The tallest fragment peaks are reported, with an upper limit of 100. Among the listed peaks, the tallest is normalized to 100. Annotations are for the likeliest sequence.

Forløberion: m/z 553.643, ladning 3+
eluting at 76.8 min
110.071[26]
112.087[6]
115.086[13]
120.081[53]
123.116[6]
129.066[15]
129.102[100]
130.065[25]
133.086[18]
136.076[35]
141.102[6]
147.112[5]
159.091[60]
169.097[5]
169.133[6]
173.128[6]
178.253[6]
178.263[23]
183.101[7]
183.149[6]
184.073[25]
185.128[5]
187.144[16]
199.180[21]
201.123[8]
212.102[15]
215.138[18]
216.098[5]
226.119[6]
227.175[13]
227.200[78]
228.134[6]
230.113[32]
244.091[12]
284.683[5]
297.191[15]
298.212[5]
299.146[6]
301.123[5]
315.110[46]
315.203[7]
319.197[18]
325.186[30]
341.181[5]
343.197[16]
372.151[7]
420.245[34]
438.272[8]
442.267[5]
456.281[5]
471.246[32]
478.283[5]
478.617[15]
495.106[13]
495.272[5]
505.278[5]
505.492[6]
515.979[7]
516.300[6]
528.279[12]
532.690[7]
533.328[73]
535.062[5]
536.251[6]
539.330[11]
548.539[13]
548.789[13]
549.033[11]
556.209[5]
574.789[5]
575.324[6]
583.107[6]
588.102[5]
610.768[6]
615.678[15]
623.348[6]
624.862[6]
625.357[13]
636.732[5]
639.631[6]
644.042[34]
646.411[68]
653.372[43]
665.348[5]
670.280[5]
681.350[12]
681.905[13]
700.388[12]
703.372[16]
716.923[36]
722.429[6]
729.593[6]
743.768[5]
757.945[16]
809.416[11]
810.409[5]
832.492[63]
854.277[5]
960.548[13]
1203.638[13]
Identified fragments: y1-H2O 129.102, y5 533.328, y6 646.411, y7 832.492, imm. W 159.091, y4 420.245, b3 230.113, b4-H2O 325.186, y3 319.197, b4 343.197, b2 129.066, b3-H2O 212.102, y8 960.548, y10 1203.638, b7-H2O 681.350, b8-H2O 809.416, y2-NH3 201.123, b5-H2O 438.272, NEQ internal 372.151, a4 315.203, y5-NH3 516.300, b5 456.281, TLIN internal 442.267, y1 147.112
Assignment: GATLINEQWLLTTAK (prob. 99%)
Modifications: none; Chemical formula: C75H123N19O23; Monoisotopic mass: 1657.9039 Da; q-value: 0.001; Precursor neutral mass: 1657.907 Da; Residues whose order the peaks leave open: G1-A2, N6-E7, T13-A14

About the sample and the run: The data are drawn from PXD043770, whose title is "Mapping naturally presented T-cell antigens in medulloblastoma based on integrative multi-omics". Sample from Homo sapiens. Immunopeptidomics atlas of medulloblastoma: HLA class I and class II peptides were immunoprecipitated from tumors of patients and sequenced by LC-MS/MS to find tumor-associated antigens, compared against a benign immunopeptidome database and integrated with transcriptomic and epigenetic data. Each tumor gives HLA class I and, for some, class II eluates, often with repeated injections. Sample conditions: material: brain tumor tissue; clinical group: medulloblastoma; extract: HLA class II immunoprecipitation (Tü39 and L243). Keep in mind that nobody digested this sample with a protease before measuring it. Instrument and fragmentation method: Orbitrap Fusion Lumos, HCD.